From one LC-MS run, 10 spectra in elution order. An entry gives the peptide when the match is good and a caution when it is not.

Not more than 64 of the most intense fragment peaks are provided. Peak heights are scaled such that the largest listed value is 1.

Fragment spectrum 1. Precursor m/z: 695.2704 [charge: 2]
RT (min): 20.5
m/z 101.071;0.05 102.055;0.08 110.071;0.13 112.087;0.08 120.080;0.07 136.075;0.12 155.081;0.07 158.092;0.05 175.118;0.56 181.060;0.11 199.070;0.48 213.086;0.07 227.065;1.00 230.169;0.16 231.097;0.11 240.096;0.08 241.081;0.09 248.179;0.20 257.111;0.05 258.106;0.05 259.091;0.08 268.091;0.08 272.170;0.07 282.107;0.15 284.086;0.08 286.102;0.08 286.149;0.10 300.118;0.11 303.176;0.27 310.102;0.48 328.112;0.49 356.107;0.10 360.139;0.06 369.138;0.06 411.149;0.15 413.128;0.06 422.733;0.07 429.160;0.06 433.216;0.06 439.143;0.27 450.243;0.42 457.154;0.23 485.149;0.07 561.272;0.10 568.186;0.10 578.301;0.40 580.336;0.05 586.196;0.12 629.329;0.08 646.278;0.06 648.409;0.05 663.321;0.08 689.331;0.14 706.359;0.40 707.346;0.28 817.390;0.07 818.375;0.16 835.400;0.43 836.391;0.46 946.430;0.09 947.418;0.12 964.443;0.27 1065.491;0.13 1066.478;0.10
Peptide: [Acetyl]-S[Phospho]DTEEQQFQR [secure, 98%]
Mass error: +1.2 ppm
Ions assigned:
  175.118 y1
  303.176 y2
  450.243 y3
  578.301 y4
  706.359 y5
  835.400 y6
  964.443 y7
  1065.491 y8
  158.092 y1-17
  286.149 y2-17
  433.216 y3-17
  561.272 y4-17
  689.331 y5-17
  817.390 y6-18
  818.375 y6-17
  946.430 y7-18
  947.418 y7-17
  227.065 b2-98
  328.112 b3-98
  457.154 b4-98
  586.196 b5-98
  646.278 precursor-98(2+)
  213.086 internal TE-18
  231.097 internal TE
  240.096 internal EQ-18
  241.081 internal EE-18
  258.106 internal EQ
  259.091 internal EE
  360.139 internal TEE
  101.071 Q immonium
  102.055 E immonium
  112.087 R-17 immonium
  120.080 F immonium

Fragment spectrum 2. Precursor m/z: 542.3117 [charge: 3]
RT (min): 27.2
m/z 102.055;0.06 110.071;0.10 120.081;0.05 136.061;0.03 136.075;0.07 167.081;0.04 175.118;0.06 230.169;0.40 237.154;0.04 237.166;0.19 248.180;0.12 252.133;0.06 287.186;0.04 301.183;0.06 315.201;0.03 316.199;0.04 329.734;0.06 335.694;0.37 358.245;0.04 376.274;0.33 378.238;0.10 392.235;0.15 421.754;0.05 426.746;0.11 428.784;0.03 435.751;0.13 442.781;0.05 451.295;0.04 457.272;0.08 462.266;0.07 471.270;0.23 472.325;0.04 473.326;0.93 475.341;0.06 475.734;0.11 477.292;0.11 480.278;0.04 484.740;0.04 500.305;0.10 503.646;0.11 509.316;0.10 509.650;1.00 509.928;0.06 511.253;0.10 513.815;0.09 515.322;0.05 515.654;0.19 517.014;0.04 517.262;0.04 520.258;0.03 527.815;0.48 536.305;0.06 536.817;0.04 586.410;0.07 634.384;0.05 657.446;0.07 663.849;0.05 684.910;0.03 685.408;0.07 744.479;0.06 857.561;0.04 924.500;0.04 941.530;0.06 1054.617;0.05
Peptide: [TMT6plex]-RSQS[Phospho]LSALPK[TMT6plex] [secure, 98%]
Mass error: +1.1 ppm
Ions assigned:
  376.274 y1
  473.326 y2
  237.166 y2(2+)
  586.410 y3
  657.446 y4
  744.479 y5
  857.561 y6
  237.154 b2(2+)
  301.183 b3(2+)
  484.740 b6(2+)
  520.258 b7(2+)
  335.694 b4-98(2+)
  392.235 b5-98(2+)
  435.751 b6-98(2+)
  475.734 b6-18(2+)
  941.530 b7-98
  471.270 b7-98(2+)
  511.253 b7-18(2+)
  1054.617 b8-98
  527.815 b8-98(2+)
  509.650 precursor-98(3+)
  536.305 precursor-18(3+)
  230.169 cleaved tag

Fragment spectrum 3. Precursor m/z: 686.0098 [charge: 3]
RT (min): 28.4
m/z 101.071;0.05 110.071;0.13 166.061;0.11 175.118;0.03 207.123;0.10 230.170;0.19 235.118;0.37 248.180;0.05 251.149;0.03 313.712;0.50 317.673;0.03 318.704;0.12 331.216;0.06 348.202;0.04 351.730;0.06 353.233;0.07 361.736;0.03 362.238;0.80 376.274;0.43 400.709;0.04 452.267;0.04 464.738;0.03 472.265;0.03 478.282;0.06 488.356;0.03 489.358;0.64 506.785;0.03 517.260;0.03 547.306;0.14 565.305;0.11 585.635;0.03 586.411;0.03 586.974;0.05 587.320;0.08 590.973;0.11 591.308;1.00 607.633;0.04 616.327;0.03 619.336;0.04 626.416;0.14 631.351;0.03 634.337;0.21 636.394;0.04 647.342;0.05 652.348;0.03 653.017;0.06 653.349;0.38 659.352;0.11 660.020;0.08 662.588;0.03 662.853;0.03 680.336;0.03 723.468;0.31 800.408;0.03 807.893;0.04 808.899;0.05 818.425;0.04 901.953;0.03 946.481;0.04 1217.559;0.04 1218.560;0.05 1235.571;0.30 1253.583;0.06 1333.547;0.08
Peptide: [TMT6plex]-TFS[Phospho]SPSQSSDPHLK[TMT6plex] [uncertain, 60%]; else [TMT6plex]-TFSS[Phospho]PSQSSDPHLK[TMT6plex] [outside chance, 35%]
These differ only in where the modification sits.
Ions assigned (best match):
  376.274 y1
  489.358 y2
  626.416 y3
  313.712 y3(2+)
  723.468 y4
  362.238 y4(2+)
  506.785 y7(2+)
  662.853 y10(2+)
  331.216 b1
  478.282 b2
  1333.547 b10
  547.306 b3-98
  634.337 b4-98
  818.425 b6-98
  946.481 b7-98
  1235.571 b10-98
  653.349 precursor-98(3+)
  680.336 precursor-17(3+)
  207.123 internal PH-28
  235.118 internal PH
  251.149 internal HL
  348.202 internal PHL
  101.071 Q immonium
  110.071 H immonium
  230.170 cleaved tag

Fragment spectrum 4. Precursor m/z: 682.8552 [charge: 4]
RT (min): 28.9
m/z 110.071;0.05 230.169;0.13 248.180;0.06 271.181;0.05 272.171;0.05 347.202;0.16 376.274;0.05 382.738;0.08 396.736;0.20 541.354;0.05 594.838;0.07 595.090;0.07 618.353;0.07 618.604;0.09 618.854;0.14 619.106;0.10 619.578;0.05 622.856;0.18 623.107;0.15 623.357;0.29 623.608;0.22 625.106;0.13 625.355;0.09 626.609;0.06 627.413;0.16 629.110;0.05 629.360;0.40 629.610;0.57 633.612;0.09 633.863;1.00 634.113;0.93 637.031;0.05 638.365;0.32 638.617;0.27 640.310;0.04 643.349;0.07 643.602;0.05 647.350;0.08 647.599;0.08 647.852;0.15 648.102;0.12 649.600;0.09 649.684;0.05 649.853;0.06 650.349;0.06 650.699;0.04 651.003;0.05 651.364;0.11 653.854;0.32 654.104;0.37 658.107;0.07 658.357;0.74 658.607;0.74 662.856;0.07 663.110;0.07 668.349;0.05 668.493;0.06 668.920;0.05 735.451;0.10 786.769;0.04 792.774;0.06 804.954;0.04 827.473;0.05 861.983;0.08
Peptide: [TMT6plex]-HRTS[Phospho]VSS[Phospho]DTDLK[TMT6plex]LELRPR [uncertain, 45%]; else [TMT6plex]-HRTS[Phospho]VS[Phospho]SDTDLK[TMT6plex]LELRPR [outside chance, 20%]; else [TMT6plex]-HRT[Phospho]SVSS[Phospho]DTDLK[TMT6plex]LELRPR [outside chance, 15%]
These differ only in where the modification sits.
Ions assigned (best match):
  272.171 y2
  541.354 y4
  271.181 y4(2+)
  627.413 y8(2+)
  735.451 y10(2+)
  827.473 y12-98(2+)
  347.202 b4-98(2+)
  396.736 b5-98(2+)
  658.357 precursor-98(4+)
  110.071 H immonium
  230.169 cleaved tag
  658.607 precursor-98(4+) isotope

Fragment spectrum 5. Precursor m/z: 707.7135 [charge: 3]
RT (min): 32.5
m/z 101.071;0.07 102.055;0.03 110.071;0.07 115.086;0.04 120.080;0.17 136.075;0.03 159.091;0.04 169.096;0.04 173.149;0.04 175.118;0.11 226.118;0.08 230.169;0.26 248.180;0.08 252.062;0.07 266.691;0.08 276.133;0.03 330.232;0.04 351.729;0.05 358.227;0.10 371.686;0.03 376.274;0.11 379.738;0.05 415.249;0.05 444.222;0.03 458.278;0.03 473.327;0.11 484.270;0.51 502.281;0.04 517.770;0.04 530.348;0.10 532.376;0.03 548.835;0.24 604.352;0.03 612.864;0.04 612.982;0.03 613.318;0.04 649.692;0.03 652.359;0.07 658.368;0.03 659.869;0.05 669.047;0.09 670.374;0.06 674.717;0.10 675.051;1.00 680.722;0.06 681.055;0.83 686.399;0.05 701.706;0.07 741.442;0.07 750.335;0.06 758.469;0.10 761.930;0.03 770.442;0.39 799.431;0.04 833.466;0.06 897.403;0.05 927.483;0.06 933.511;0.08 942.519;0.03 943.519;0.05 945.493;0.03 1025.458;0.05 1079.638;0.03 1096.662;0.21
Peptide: [TMT6plex]-QGS[Phospho]PAFQPQLPEK[TMT6plex]R [secure, 99%]
Mass error: +0.1 ppm
Ions assigned:
  175.118 y1
  532.376 y2
  266.691 y2(2+)
  758.469 y4
  379.738 y4(2+)
  1096.662 y7
  548.835 y7(2+)
  612.864 y8(2+)
  686.399 y9(2+)
  770.442 y11(2+)
  358.227 b1
  415.249 b2
  750.335 b5
  897.403 b6
  1025.458 b7
  741.442 y4-17
  1079.638 y7-17
  604.352 y8-17(2+)
  761.930 y11-17(2+)
  833.466 y13-98(2+)
  484.270 b3-98
  652.359 b5-98
  799.431 b6-98
  927.483 b7-98
  330.232 a1
  675.051 precursor-98(3+)
  701.706 precursor-18(3+)
  169.096 internal PA
  226.118 internal QP
  276.133 internal FQ
  444.222 internal PAFQ
  101.071 Q immonium
  102.055 E immonium
  120.080 F immonium
  230.169 cleaved tag

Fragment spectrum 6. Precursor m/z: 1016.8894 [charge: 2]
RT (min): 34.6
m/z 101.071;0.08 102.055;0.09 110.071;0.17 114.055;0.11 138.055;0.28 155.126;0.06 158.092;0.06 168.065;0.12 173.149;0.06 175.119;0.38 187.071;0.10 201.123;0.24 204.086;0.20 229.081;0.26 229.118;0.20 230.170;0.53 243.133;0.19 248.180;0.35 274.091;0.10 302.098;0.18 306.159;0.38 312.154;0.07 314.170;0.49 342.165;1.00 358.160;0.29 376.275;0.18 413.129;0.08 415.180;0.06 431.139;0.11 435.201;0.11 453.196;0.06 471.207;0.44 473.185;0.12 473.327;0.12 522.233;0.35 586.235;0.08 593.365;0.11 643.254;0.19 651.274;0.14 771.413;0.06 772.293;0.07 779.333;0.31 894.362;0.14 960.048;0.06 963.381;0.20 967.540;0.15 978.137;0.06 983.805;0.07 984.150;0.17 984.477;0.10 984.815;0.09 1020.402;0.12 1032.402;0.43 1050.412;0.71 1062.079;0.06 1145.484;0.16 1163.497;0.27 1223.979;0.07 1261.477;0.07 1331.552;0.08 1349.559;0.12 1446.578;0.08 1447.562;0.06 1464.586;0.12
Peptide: [Acetyl]-ADLEDGEISS[Phospho]DQESEMR [probable, 95%]
Mass error: +1.3 ppm
Ions assigned:
  175.119 y1
  306.159 y2
  435.201 y3
  522.233 y4
  651.274 y5
  779.333 y6
  894.362 y7
  1261.477 y10
  114.055 b1
  229.081 b2
  342.165 b3
  471.207 b4
  586.235 b5
  643.254 b6
  772.293 b7
  158.092 y1-17
  963.381 y8-98
  1050.412 y9-98
  1163.497 y10-98
  1349.559 y12-98
  1464.586 y13-98
  453.196 b4-18
  314.170 a3
  187.071 internal GE
  201.123 internal IS
  229.118 internal DL
  243.133 internal LE
  302.098 internal EDG
  358.160 internal DLE
  415.180 internal LEDG
  431.139 internal EDGE
  473.185 internal DLED
  101.071 Q immonium
  102.055 E immonium

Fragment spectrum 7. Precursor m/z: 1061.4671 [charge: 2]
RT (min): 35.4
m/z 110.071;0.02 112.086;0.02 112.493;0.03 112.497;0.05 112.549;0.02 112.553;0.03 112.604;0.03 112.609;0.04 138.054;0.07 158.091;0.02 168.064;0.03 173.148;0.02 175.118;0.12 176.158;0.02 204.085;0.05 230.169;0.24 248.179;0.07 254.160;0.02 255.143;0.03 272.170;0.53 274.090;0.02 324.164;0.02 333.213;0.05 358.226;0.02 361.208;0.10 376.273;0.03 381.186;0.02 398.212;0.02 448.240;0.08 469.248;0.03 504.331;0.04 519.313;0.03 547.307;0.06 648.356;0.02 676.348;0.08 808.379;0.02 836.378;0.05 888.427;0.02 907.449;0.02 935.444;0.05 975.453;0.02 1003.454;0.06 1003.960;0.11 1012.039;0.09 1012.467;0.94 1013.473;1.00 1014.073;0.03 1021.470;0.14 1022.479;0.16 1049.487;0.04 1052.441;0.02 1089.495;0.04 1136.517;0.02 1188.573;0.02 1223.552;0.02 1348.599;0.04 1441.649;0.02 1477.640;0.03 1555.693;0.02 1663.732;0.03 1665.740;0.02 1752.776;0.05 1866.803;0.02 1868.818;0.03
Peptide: [TMT6plex]-MSVEC[Carbamidomethyl]VNSSFANAGS[Phospho]PR [secure, 99%]
Mass error: -1.3 ppm
Ions assigned:
  175.118 y1
  272.170 y2
  361.208 b1
  448.240 b2
  547.307 b3
  676.348 b4
  836.378 b5
  935.444 b6
  1049.487 b7
  1136.517 b8
  1223.552 b9
  1441.649 b11
  1555.693 b12
  158.091 y1-17
  254.160 y2-18
  255.143 y2-17
  398.212 y4-98
  469.248 y5-98
  888.427 y9-98
  975.453 y10-98
  1089.495 y11-98
  1188.573 y12-98
  1348.599 y13-98
  1477.640 y14-98
  1663.732 y16-98
  1665.740 b14-18
  1752.776 b15-98
  333.213 a1
  519.313 a3
  648.356 a4
  808.379 a5
  907.449 a6
  1012.467 precursor-98(2+)
  112.086 R-17 immonium
  230.169 cleaved tag

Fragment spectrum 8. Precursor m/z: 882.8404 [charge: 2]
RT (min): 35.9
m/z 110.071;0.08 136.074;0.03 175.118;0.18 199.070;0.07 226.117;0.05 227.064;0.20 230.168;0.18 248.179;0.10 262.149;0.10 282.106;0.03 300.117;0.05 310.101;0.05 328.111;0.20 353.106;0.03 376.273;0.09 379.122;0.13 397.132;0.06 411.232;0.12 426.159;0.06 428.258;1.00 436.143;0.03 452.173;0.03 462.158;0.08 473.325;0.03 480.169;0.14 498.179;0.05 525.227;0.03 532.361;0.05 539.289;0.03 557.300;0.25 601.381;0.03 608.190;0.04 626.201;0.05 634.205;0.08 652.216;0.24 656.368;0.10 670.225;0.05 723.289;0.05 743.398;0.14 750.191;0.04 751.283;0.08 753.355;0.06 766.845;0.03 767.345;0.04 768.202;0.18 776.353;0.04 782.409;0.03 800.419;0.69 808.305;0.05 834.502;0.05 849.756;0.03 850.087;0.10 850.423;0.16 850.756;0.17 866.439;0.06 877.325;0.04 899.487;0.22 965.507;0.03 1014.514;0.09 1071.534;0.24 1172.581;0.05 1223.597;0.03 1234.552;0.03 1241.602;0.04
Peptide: [Acetyl]-S[Phospho]DTS[Phospho]TGDVGSVEPGVR [favoured, 75%]; else [Acetyl]-SDT[Phospho]S[Phospho]TGDVGSVEPGVR [outside chance, 20%]
These differ only in where the modification sits.
Ions assigned (best match):
  175.118 y1
  428.258 y4
  557.300 y5
  656.368 y6
  743.398 y7
  800.419 y8
  899.487 y9
  1014.514 y10
  1071.534 y11
  1172.581 y12
  411.232 y4-17
  539.289 y5-18
  782.409 y8-18
  1241.602 y13-98
  227.064 b2-98
  328.111 b3-98
  768.202 b7-98

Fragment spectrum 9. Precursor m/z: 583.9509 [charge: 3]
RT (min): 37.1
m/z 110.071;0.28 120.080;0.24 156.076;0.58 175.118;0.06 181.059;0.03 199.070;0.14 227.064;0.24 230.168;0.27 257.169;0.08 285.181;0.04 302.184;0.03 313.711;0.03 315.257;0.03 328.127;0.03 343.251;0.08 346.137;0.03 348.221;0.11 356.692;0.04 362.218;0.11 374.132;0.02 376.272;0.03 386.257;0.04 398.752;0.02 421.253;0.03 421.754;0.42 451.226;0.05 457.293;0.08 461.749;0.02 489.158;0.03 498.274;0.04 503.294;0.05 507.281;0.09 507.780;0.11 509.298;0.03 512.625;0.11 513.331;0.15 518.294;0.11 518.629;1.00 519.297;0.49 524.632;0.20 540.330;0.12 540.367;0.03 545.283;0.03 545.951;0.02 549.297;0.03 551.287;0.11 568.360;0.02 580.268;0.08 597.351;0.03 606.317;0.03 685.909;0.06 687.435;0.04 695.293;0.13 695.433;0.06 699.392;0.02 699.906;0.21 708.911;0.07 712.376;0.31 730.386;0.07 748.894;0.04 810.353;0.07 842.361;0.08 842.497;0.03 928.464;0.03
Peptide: [TMT6plex]-LNT[Phospho]GDFS[Phospho]LK[TMT6plex]H [secure, 99%]
Mass error: +0.2 ppm
Ions assigned:
  156.076 y1
  513.331 y2
  257.169 y2(2+)
  313.711 y3(2+)
  343.251 b1
  457.293 b2
  810.353 b5
  695.433 y4-98
  348.221 y4-98(2+)
  842.497 y5-98
  421.754 y5-98(2+)
  507.780 y7-98(2+)
  695.293 y9-18(2+)
  540.330 b3-98
  597.351 b4-98
  712.376 b5-98
  748.894 b9-98(2+)
  315.257 a1
  551.287 precursor-98(3+)
  110.071 H immonium
  120.080 F immonium
  230.168 cleaved tag

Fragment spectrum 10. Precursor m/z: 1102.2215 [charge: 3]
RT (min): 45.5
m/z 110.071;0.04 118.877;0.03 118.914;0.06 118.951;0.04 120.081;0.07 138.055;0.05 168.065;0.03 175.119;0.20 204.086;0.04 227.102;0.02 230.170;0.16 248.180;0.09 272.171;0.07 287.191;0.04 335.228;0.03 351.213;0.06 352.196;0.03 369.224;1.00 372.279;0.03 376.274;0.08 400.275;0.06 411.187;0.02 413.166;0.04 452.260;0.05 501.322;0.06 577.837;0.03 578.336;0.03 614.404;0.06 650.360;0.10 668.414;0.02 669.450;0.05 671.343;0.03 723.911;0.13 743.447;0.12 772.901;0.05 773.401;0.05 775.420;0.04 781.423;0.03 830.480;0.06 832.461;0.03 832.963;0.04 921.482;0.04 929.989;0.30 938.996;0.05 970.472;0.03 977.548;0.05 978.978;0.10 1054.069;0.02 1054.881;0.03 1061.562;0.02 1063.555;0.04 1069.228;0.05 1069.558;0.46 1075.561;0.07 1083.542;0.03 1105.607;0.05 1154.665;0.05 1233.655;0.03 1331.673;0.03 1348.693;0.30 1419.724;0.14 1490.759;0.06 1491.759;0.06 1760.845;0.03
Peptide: [TMT6plex]-GLTLESFQQDPAEDATTLNQPLRT[Phospho]PPR [secure, 98%]
Mass error: +2.6 ppm
Ions assigned:
  175.119 y1
  272.171 y2
  369.224 y3
  772.901 y13(2+)
  978.978 y17(2+)
  287.191 b1
  400.275 b2
  501.322 b3
  614.404 b4
  743.447 b5
  830.480 b6
  977.548 b7
  1105.607 b8
  1233.655 b9
  1348.693 b10
  1760.845 b14
  351.213 y3-18
  352.196 y3-17
  452.260 y4-98
  723.911 y13-98(2+)
  781.423 y14-98(2+)
  929.989 y17-98(2+)
  970.472 y17-17(2+)
  1331.673 b10-17
  1419.724 b24-98(2+)
  372.279 a2
  1069.558 precursor-98(3+)
  413.166 internal DPAE
  120.081 F immonium
  230.170 cleaved tag
  773.401 y13(2+) isotope

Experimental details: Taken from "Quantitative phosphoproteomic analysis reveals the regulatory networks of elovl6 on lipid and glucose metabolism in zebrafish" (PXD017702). organism=Danio rerio. The sample: material: liver; extract: IMAC phosphopeptide enrichment; tmt mix: wild type and elovl6 knockout livers. The digesting enzyme was trypsin. MS/MS on Q Exactive Plus, fragmentation by HCD.